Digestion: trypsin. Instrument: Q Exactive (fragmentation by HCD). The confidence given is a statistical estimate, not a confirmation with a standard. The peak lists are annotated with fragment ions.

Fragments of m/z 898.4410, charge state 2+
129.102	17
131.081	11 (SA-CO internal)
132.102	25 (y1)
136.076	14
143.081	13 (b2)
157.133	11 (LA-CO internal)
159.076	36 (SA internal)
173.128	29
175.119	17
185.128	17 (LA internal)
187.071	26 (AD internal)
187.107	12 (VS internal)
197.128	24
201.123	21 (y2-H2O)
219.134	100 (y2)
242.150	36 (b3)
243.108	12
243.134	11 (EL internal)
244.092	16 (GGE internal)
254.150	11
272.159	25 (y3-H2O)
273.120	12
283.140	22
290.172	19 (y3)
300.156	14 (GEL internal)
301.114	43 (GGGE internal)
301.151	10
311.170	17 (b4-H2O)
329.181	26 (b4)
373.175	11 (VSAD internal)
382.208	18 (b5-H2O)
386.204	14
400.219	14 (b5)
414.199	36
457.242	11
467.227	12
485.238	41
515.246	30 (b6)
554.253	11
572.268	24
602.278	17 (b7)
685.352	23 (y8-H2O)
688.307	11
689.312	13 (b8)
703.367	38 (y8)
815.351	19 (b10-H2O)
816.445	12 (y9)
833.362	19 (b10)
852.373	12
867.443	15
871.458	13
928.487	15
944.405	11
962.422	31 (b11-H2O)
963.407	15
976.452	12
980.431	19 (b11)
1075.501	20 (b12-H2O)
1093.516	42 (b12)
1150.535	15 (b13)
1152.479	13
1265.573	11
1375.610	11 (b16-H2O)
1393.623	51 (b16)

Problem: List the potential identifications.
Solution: AAVSADSSGSFIGGGELASL
Confidence: high, 99%